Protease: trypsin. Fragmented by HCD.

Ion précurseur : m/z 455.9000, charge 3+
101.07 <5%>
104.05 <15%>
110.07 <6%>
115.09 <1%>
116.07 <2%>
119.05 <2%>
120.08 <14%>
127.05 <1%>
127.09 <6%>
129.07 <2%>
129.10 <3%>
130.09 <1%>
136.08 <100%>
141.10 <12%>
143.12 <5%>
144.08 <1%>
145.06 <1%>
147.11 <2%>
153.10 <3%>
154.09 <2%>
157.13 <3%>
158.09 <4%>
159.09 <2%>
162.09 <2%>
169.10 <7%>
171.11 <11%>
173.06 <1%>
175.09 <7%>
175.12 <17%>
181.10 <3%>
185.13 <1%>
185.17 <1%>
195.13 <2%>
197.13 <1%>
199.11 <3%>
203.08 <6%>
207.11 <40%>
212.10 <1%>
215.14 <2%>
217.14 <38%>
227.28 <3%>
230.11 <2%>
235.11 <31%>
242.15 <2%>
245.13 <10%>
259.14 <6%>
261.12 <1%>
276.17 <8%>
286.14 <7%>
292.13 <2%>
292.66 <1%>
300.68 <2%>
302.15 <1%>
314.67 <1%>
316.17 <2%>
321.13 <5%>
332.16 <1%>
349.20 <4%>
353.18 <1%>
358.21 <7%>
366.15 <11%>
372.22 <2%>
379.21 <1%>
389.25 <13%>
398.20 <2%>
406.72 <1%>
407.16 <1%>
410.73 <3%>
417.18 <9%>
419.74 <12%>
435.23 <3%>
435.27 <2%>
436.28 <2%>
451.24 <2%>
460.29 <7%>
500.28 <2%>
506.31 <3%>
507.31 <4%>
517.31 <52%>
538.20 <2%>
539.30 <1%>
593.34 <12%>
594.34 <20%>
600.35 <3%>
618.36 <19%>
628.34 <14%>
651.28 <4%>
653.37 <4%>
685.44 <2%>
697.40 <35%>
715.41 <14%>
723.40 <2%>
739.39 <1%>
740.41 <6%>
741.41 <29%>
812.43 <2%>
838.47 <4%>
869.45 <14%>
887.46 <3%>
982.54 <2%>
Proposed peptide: YAMIGDPTGALTR - confident, 99%
Precursor mass error: +1.7 ppm | Backbone bonds with an ion: 10 of 12 | Observed mass: 1364.678 Da | Order taken from the database: Y1-A2, G5-D6
Interpreted peaks:
136.08: Y immonium
517.31: y5
207.11: a2
217.14: internal-MI-CO
697.40: y7-H2O
235.11: b2
618.36: y6
175.12: y1
104.05: M immonium
869.45: y9-H2O
715.41: y7
389.25: y3
171.11: internal-IG
366.15: b3
245.13: internal-MI
417.18: internal-MIGD
276.17: y2
286.14: internal-IGD
460.29: y4
175.09: internal-AM-CO
358.21: y7^2+
259.14: y2-NH3
203.08: internal-AM
101.07: internal-GA-CO
143.12: internal-IG-CO
651.28: b6
158.09: y1-NH3
349.20: y7-H2O^2+
181.10: internal-PT-H2O
887.46: y9
600.35: y6-H2O
435.23: y9-H2O^2+
199.11: internal-PT
157.13: internal-AL-CO
129.07: internal-GA
316.17: internal-AMI
242.15: internal-GAL
215.14: internal-LT
500.28: y5-NH3
195.13: y3^2+
812.43: y8-H2O
300.68: y6-H2O^2+
982.54: y10-H2O
230.11: internal-TGA
372.22: y3-NH3
302.15: internal-MIG
212.10: internal-TGA-H2O
173.06: internal-GD
145.06: internal-GD-CO
197.13: internal-LT-H2O
185.13: internal-AL
406.72: y8-H2O^2+